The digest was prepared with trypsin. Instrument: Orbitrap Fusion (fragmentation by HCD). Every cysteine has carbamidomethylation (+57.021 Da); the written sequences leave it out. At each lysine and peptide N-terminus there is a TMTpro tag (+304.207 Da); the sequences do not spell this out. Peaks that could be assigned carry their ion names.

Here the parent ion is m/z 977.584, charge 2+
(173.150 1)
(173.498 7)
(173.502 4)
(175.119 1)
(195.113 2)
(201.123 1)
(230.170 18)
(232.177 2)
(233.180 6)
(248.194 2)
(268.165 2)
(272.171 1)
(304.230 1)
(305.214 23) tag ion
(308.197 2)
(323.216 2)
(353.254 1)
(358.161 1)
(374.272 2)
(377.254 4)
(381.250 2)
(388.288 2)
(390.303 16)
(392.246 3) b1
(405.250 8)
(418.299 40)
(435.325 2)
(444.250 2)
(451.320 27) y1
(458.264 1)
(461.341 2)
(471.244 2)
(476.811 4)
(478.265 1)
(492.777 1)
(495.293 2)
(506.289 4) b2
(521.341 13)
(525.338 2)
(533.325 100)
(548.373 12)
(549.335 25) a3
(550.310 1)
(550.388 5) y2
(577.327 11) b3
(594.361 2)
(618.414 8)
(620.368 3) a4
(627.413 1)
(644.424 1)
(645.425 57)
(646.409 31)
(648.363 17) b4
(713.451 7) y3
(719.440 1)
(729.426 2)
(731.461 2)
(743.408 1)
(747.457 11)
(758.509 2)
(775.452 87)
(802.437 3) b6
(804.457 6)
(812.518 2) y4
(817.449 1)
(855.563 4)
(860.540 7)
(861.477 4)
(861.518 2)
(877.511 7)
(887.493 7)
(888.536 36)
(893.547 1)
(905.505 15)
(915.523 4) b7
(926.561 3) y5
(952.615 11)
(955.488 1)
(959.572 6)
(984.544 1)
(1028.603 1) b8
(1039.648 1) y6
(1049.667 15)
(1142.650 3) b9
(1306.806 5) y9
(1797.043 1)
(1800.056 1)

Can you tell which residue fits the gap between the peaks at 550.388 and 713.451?
The difference is 163.063, which corresponds to tyrosine (Y), residue mass 163.063.

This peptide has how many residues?
13 residues long.

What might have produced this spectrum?
1) SNAAPGLLNVYVK [confident]
Probably mixed in: PFPTGTPPPLPPK, 2+, precursor 977.59. Ions: y2 548.37; y3 645.43; y4 758.51; b5 804.46; y5 855.56; b6 905.51; y6 952.62; y7 1049.67